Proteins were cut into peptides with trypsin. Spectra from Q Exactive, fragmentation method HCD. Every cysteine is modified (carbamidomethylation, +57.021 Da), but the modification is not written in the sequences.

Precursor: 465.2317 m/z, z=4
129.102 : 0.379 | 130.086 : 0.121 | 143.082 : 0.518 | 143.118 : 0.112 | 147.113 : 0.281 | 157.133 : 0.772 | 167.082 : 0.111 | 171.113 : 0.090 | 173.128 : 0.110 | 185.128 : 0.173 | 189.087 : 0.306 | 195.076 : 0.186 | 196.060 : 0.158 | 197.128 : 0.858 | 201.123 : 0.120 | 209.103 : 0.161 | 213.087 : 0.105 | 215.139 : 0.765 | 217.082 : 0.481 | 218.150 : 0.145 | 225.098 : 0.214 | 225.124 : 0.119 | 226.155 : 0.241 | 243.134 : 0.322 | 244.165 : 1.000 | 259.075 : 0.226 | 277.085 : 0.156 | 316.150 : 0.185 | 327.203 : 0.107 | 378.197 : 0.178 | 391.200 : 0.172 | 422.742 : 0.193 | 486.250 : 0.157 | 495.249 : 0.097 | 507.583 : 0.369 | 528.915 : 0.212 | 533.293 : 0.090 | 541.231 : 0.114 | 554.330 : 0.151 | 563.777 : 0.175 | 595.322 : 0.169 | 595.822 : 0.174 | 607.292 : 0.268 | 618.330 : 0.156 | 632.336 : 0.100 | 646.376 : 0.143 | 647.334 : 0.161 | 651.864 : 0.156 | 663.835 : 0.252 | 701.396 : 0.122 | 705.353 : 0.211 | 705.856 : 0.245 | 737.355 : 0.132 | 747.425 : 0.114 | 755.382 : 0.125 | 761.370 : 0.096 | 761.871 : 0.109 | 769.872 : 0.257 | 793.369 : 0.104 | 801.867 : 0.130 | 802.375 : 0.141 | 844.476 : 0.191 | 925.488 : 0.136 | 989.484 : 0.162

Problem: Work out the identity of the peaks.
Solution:
- y(1), 147.113
- y(2), 244.165
- y(3), 391.200
- y(5), 618.330
- y(6), 755.382
- y(6)++, 378.197
- y(8), 989.484
- y(8)++, 495.249
- y(9)++, 563.777
- y(10)++, 607.292
- y(11)++, 663.835
- y(12)++, 737.355
- y(13)++, 801.867
- b(2), 143.082
- y(1)-H2O, 129.102
- y(1)-NH3, 130.086
- y(2)-H2O, 226.155
- y(3)-CH4SO, 327.203
- y(5)-CH4SO, 554.330
- y(8)-CH4SO, 925.488
- y(8)-H2O++, 486.250
- y(12)-CH4SO++, 705.353
- y(13)-CH4SO++, 769.872
- y(13)-NH3++, 793.369
- y(12)-CH4SO++ isotope, 705.856
- y(13)++ isotope, 802.375

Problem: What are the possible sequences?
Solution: AAIEM(+15.99)LSHSFHNLM(+15.99)PK
Reliability: 99%
Looks chimeric with: ELSEVIHAHPTLSEVAK/4 at m/z 465.75, with y(2) 218.150, b(2) 243.134, y(5) 533.293, y(6) 646.376, y(7) 747.425, y(8) 844.476